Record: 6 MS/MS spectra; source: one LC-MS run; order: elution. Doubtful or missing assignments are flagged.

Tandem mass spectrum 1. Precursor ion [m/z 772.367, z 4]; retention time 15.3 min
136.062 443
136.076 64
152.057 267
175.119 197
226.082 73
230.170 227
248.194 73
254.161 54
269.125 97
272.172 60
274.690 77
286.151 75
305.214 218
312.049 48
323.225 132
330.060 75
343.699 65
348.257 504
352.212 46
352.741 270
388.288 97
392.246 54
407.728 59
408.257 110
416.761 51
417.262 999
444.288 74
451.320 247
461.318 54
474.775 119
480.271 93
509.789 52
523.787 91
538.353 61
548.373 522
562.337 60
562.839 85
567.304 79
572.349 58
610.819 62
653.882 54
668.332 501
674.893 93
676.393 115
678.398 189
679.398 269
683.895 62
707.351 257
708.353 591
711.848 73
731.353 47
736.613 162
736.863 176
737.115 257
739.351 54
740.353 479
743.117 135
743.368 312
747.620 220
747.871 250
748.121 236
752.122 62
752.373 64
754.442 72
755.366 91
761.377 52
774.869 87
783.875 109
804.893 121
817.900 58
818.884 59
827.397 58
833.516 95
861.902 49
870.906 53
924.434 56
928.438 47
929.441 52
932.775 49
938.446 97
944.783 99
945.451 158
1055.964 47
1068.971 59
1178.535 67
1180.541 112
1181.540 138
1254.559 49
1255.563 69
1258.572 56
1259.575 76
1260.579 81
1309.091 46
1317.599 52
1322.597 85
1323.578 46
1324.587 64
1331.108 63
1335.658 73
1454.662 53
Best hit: [+304.2071]-RQNQQSSSDSGSSS[+79.9663]TSEDERPK[+304.2071] with an M+1 precursor, probability 0.30; alternatively [+304.2071]-RQNQQSSSDSGSSSTS[+79.9663]EDERPK[+304.2071] with an M+1 precursor, probability 0.30; alternatively [+304.2071]-RQNQQSSSDSGSSST[+79.9663]SEDERPK[+304.2071] with an M+1 precursor, probability 0.20; alternatively [+304.2071]-RQNQQSSSDSGSS[+79.9663]STSEDERPK[+304.2071] with an M+1 precursor, probability 0.10
The peaks do not settle the modification site.
Matched peaks, assuming the first: y1 = 451.320; y2 = 548.373; y2^2 = 274.690; y3^2 = 352.741; y4 = 833.516; y4^2 = 417.262; y5^2 = 474.775; b1 = 461.318; b3^2 = 352.212; b5^2 = 480.271; b6^2 = 523.787; b7^2 = 567.304; b8^2 = 610.819; b9 = 1335.658; b9^2 = 668.332; b10^2 = 711.848; b11^2 = 740.353; b12^2 = 783.875; b13^2 = 827.397; y4-18^2 = 408.257; b2-17 = 572.349; b3-17^2 = 343.699; b4-17^2 = 407.728; b11-18^2 = 731.353; b12-18^2 = 774.869; b13-17^2 = 818.884; b14-98^2 = 861.902; p-98^4 = 747.620; whole tag = 305.214; p-98^4 M+1 = 747.871; p-98^4 M+2 = 748.121

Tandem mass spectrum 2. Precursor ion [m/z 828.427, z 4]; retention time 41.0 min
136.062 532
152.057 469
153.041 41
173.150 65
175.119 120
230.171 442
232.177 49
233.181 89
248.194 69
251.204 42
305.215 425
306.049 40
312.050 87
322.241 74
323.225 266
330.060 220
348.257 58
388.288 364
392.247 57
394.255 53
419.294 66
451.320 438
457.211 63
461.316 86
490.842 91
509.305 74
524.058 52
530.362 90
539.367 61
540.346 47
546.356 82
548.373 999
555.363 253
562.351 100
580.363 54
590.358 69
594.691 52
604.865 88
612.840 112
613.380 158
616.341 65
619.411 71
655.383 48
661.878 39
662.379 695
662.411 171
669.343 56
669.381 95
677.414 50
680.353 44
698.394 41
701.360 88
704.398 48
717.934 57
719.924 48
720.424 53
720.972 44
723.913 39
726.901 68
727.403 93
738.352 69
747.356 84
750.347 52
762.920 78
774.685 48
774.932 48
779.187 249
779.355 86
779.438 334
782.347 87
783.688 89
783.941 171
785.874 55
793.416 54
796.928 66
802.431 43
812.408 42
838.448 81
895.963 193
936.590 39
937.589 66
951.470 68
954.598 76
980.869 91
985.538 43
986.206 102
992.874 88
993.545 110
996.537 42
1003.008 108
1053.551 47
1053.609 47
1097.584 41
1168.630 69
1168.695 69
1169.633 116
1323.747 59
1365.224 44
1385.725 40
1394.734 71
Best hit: [+304.2071]-REGK[+304.2071]EDEAS[+79.9663]T[+79.9663]DVDEK[+304.2071]PK[+304.2071] with an M+1 precursor, probability 0.99
Mods: a TMTpro tag on the N-terminus, a TMTpro tag on K4, phosphorylation on S9, phosphorylation on T10, a TMTpro tag on K15 and a TMTpro tag on K17 | Explained intensity: 33%
Matched peaks: y1 = 451.320; y2 = 548.373; y3^2 = 490.842; y4^2 = 555.363; y6^2 = 662.411; y7^2 = 719.924; b1 = 461.316; b2 = 590.358; b4^2 = 540.346; b5^2 = 604.865; b6 = 1323.747; b6^2 = 662.379; b7^2 = 726.901; y2-18 = 530.362; y4-18^2 = 546.356; b9-98^2 = 796.928; whole tag = 305.215; y7^2 M+1 = 720.424; b7^2 M+1 = 727.403

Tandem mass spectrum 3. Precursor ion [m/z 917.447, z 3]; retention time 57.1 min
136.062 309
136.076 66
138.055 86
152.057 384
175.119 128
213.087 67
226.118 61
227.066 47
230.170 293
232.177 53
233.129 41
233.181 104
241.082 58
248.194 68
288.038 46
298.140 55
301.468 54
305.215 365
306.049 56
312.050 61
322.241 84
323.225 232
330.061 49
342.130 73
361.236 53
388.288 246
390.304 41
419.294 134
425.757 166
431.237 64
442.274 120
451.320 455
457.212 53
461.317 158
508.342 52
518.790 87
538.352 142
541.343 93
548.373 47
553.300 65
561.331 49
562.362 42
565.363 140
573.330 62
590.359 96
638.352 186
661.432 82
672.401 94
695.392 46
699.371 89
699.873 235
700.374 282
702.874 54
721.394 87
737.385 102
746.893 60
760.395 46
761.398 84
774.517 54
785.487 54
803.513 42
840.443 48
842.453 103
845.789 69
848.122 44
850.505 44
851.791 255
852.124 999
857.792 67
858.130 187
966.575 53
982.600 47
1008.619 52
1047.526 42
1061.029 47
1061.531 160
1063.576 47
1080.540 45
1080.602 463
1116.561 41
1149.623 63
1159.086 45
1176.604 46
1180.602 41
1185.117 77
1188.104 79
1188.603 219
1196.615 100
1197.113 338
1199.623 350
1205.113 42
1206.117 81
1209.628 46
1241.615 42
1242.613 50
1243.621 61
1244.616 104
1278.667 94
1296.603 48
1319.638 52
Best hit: [+304.2071]-REVLYDS[+79.9663]EGLS[+79.9663]ADERGGK[+304.2071] with an M+1 precursor, probability 0.99
Mods: a TMTpro tag on the N-terminus, phosphorylation on S7, phosphorylation on S11 and a TMTpro tag on K18 | Explained intensity: 26%
Matched peaks: y1 = 451.320; y2 = 508.342; y3 = 565.363; y4^2 = 361.236; y5 = 850.505; y5^2 = 425.757; y7^2 = 518.790; b1 = 461.317; b2 = 590.359; b6 = 1080.602; y8-98^2 = 553.300; y10-98^2 = 638.352; y11-98^2 = 702.874; b2-17 = 573.330; b3-17 = 672.401; b4-17 = 785.487; b6-17 = 1063.576; b7-98 = 1149.623; b8-98 = 1278.667; a2 = 562.362; a3 = 661.432; imm Y = 136.076; whole tag = 305.215

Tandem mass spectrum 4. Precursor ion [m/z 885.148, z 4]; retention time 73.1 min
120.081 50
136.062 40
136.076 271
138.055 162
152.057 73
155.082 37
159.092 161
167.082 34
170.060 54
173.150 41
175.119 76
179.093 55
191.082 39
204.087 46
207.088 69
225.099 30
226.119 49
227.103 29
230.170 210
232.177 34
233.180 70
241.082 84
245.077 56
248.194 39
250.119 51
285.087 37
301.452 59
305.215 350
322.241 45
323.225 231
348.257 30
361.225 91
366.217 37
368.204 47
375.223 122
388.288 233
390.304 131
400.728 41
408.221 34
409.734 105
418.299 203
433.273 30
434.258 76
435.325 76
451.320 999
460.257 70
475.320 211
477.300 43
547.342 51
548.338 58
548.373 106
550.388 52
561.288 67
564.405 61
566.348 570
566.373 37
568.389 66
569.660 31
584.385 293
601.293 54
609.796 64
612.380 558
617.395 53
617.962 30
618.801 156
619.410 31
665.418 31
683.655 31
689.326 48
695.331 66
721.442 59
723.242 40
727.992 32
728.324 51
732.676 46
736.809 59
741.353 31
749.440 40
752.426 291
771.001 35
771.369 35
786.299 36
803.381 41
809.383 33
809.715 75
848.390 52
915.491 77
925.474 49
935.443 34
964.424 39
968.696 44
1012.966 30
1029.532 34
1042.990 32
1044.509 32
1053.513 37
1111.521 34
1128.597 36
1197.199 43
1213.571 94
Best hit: [+304.2071]-IGHHS[+79.9663]TSDDSSAYRS[+79.9663]VDEVNYWDK[+304.2071] with an M+1 precursor, probability 0.40; alternatively [+304.2071]-IGHHS[+79.9663]TSDDSSAY[+79.9663]RSVDEVNYWDK[+304.2071] with an M+1 precursor, probability 0.35; alternatively [+304.2071]-IGHHS[+79.9663]TSDDSS[+79.9663]AYRSVDEVNYWDK[+304.2071] with an M+1 precursor, probability 0.10; alternatively [+304.2071]-IGHHS[+79.9663]TSDDS[+79.9663]SAYRSVDEVNYWDK[+304.2071] with an M+1 precursor, probability 0.10
The peaks do not settle the modification site.
Matched peaks, assuming the first: y1 = 451.320; y2 = 566.348; y3 = 752.426; y4 = 915.491; y5 = 1029.532; y6 = 1128.597; b1 = 418.299; b2 = 475.320; b3 = 612.380; b4 = 749.440; b4^2 = 375.223; y2-18 = 548.338; y3-17^2 = 368.204; b4-18^2 = 366.217; b5-98^2 = 409.734; b6-98^2 = 460.257; b8-98^2 = 561.288; b9-98^2 = 618.801; b12-98^2 = 741.353; a1 = 390.304; a3 = 584.385; a4 = 721.442; internal DE = 245.077; imm Y = 136.076; imm W = 159.092; whole tag = 305.215

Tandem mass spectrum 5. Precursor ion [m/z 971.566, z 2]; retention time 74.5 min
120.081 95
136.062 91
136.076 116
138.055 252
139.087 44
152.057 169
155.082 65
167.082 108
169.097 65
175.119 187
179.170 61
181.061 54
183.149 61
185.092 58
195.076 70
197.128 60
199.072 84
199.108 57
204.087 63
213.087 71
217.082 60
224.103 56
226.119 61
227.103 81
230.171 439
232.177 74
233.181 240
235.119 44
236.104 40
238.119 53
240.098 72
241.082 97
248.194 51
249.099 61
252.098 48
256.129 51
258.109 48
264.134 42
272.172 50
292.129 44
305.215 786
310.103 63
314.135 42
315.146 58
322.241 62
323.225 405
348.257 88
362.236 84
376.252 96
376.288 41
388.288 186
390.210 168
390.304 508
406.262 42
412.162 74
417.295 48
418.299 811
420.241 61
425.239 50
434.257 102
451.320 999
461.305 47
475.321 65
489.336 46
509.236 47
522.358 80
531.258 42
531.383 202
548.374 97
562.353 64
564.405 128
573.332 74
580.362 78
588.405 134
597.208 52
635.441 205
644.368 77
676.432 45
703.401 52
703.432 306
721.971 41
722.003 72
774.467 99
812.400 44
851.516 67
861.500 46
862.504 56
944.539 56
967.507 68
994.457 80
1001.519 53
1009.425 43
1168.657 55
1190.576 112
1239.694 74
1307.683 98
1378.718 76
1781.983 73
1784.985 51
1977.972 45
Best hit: [+304.2071]-IIGDASTQTDALK[+304.2071] with an M+1 precursor, probability 0.95; alternatively [+304.2071]-IIGDASTQ[+0.9840]TDALK[+304.2071], probability 0.05
Either deamidation, or the instrument picked a heavier isotope.
Mods: a TMTpro tag on the N-terminus and a TMTpro tag on K13 | Explained intensity: 38%
Matched peaks, assuming the first: y1 = 451.320; y2 = 564.405; y3 = 635.441; y5 = 851.516; b1 = 418.299; b2 = 531.383; b3 = 588.405; b4 = 703.432; b5 = 774.467; b6 = 861.500; b7-18 = 944.539; a1 = 390.304; whole tag = 305.215; b6 M+1 = 862.504

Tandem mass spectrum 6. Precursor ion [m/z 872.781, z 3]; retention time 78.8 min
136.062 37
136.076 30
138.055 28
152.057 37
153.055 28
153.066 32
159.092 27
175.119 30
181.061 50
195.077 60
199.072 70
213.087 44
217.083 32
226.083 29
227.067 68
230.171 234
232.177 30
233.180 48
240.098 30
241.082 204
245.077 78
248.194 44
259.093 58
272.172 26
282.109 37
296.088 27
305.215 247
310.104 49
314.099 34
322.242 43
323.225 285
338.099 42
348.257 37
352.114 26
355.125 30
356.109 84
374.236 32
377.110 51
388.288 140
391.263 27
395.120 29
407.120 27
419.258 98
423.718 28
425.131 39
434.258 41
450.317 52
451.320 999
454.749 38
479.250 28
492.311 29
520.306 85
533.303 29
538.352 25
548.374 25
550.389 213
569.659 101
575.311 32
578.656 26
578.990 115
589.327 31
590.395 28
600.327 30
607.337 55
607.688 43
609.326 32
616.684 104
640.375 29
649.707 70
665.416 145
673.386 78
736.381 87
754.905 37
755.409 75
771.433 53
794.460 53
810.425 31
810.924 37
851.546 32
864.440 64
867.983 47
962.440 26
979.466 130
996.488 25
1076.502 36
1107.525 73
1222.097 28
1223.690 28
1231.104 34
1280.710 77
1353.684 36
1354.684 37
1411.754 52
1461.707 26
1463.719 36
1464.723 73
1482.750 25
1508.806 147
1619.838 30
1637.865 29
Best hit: [+304.2071]-NTSEQDQPMGGWEMIRK[+304.2071] with an M+1 precursor, probability 0.99
Mods: a TMTpro tag on the N-terminus and a TMTpro tag on K17 | Explained intensity: 38%
Matched peaks: y1 = 451.320; y4 = 851.546; y7 = 1223.690; y8 = 1280.710; y9 = 1411.754; y10 = 1508.806; y10^2 = 754.905; b1 = 419.258; b2 = 520.306; b3 = 607.337; b4 = 736.381; b5 = 864.440; b6 = 979.466; b7 = 1107.525; y2-17 = 590.395; y11-17 = 1619.838; y11-17^2 = 810.425; y14-17^2 = 996.488; b3-18 = 589.327; b6-17 = 962.440; a1 = 391.263; a2 = 492.311; imm W = 159.092; whole tag = 305.215; y10^2 M+1 = 755.409; y11-17^2 M+1 = 810.924

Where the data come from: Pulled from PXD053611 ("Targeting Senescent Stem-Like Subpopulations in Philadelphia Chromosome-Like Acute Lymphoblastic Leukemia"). Taxon: Mus musculus. Experimental condition: run type: fraction series; material: leukemia cells from xenograft; health: CRLF2-rearranged Ph-like B-cell acute lymphoblastic leukemia; treatment: ruxolitinib in vivo; extract: TiO2 phosphopeptide enrichment; mixed channels: ruxolitinib 0, 3, 7, 28, 56 days in two xenograft models; fraction: 12. Protease: trypsin. The fragmentation method was HCD, and the measurements were made on Q Exactive HF.